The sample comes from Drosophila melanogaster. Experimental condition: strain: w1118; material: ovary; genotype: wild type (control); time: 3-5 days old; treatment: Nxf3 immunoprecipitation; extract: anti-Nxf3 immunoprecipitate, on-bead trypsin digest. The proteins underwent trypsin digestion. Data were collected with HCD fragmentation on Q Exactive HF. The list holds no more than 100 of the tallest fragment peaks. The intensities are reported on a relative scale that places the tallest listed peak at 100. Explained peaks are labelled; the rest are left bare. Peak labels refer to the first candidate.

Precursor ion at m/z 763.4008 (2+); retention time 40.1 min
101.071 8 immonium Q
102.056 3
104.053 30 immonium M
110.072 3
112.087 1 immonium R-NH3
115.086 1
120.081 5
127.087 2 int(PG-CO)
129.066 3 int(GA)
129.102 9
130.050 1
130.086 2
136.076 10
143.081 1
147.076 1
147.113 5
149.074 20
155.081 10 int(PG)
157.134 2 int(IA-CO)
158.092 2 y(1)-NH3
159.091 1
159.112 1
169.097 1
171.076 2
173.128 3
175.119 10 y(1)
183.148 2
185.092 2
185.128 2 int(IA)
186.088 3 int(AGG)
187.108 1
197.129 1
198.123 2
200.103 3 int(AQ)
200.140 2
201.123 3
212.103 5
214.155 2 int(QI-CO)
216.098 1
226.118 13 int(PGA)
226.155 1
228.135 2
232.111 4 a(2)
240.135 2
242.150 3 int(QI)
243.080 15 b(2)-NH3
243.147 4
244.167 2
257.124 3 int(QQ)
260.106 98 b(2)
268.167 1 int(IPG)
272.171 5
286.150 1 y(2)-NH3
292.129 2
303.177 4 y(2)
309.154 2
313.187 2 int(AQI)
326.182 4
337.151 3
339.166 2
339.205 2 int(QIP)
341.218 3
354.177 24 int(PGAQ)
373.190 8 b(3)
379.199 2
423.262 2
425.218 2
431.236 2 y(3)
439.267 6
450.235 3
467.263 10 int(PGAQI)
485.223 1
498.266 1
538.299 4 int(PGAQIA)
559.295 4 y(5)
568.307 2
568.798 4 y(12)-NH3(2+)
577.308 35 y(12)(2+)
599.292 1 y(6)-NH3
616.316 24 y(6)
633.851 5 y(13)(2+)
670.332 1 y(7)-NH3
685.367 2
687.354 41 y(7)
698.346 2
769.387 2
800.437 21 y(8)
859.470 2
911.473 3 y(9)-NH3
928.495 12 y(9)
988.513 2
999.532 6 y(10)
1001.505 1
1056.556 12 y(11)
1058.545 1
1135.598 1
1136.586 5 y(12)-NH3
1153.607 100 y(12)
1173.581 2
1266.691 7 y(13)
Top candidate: MQIPGAQIAGGAQQR, 0.99
Calculated mass: 1524.7831 Da | Bonds covered: 12 of 14 | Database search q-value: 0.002 | Source protein: Polyadenylate-binding protein (pAbp, P21187) | Location: 505-519 | Measured neutral mass: 1524.787 Da | Peptide ends: one end was not made by the enzyme | Stretches of unproven order: M1-Q2, G11-A12